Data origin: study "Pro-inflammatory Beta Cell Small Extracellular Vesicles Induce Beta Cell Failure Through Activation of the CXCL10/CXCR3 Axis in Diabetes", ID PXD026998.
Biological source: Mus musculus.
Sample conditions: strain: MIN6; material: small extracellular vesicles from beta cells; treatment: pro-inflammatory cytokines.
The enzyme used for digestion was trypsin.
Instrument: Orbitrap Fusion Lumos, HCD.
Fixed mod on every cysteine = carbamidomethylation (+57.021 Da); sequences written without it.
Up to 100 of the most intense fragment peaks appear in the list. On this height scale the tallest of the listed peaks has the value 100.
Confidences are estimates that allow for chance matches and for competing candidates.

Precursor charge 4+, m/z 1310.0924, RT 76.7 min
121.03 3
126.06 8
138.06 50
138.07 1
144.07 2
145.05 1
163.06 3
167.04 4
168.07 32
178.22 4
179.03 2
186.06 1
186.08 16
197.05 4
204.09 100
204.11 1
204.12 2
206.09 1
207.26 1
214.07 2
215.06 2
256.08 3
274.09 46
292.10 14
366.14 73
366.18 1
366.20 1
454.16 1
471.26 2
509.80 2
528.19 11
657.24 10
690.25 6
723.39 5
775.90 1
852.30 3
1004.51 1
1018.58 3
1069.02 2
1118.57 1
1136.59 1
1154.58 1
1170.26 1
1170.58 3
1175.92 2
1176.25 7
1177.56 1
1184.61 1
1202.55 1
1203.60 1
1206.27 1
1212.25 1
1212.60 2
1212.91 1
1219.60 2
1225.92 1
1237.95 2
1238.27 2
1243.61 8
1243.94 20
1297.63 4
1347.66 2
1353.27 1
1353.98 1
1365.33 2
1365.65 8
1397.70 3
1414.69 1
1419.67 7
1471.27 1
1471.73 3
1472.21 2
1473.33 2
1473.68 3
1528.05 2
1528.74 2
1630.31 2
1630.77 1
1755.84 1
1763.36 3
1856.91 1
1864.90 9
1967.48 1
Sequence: SLGNVN(+1710.60)FTVSAEAVESQELCGSEVPVVPEHGRK as its M+1 isotope [high, 90%]
Molecular formula: C215H347N47O101S | Matched intensity: 80% | Bond coverage: 10 of 32 | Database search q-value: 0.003 | Protein: Alpha-2-macroglobulin (A2M, Q7SIH1) | Location: 865-897 | Taxon: Bos taurus | Residues whose order the peaks leave open: S1-V5, N6-F7, T8-V9, S10-E12, S16-L19, C20-V24, P25-V27, P28-K33
Ion assignments: 723.39 -> y6, 1018.58 -> y9, 509.80 -> y9++, 775.90 -> y14++, 1004.51 -> y18++, 1069.02 -> y19++, 1118.57 -> y20++, 1297.63 -> y24++, 1397.70 -> y26++, 471.26 -> b5, 1219.60 -> b12, 1202.55 -> b12-NH3, 138.06 -> oxonium HexNAc fragment, 144.07 -> oxonium HexNAc fragment, 168.07 -> oxonium HexNAc-2H2O, 186.08 -> oxonium HexNAc-H2O, 204.09 -> oxonium HexNAc, 274.09 -> oxonium NeuAc-H2O, 292.10 -> oxonium NeuAc, 366.14 -> oxonium HexHexNAc, 528.19 -> oxonium Hex2HexNAc, 657.24 -> oxonium HexHexNAcNeuAc, 1175.92 -> Y0+++, 1243.61 -> Y1+++, 1365.33 -> Y3+++, 1763.36 -> Y0++, 1864.90 -> Y1++, 1176.25 -> Y0+++ isotope, 1243.94 -> Y1+++ isotope, 1365.65 -> Y3+++ isotope